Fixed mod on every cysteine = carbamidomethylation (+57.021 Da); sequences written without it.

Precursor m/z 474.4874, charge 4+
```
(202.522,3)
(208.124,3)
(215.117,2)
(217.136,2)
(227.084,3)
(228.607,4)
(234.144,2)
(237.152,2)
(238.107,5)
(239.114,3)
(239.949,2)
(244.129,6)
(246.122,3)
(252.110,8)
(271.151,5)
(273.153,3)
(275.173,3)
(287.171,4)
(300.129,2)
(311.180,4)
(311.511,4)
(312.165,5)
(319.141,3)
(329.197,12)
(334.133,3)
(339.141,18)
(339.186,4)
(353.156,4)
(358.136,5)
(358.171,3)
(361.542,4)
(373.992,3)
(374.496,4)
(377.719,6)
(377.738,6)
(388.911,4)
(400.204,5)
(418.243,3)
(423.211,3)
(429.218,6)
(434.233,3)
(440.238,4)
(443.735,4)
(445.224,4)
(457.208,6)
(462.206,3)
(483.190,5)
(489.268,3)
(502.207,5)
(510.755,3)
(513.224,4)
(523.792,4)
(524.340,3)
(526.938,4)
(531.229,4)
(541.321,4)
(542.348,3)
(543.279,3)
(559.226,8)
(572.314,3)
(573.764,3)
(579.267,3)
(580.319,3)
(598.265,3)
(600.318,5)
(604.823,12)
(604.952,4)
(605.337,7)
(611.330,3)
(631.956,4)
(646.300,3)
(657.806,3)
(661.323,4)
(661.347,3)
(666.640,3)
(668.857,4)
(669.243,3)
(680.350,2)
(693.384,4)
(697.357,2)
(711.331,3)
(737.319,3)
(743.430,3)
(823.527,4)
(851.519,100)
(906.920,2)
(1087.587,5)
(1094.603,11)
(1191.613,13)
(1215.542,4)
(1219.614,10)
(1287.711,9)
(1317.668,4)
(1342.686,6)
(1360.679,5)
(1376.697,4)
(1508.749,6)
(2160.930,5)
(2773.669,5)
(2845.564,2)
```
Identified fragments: y2-NH3 215.117; b3 252.110; internal GQN 300.129; y3-H2O 311.180; y3-NH3 312.165; y3 329.197; b4 339.141; internal NQD 358.136; y7²⁺ 377.738; b5 502.207; a6 531.229; b6 559.226; y11²⁺ 604.823; y12²⁺ 668.857; y13²⁺ 697.357; y8 851.519; y10 1094.603; y11-NH3 1191.613; y13-NH3 1376.697
Candidate: HGGSYGQNQDPGRVLPGR (secure)
Mods: none | Elemental formula: C79H123N29O26 | Precursor error: +0.6 ppm | Matched intensity: 42% | Backbone bonds with an ion: 9 of 17 | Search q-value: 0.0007 | Source protein: Large ribosomal subunit protein uL3m (MRPL9, P31334) | Protein positions: 201-218 | Taxon: Saccharomyces cerevisiae | Measured neutral mass: 1893.920 Da | Order not fixed by the main ion series: H1-G3, Q9-D10, G12-L15, P16-R18

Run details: Origin (species): Saccharomyces cerevisiae. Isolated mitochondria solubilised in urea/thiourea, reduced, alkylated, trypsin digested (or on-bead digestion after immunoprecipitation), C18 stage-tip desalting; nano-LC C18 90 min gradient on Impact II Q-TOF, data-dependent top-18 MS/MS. The sample: material: mitochondria. Digested with trypsin. The measurements were made on impact II. Multiply charged fragments may be listed at their singly charged m/z, since the data were charge-deconvoluted.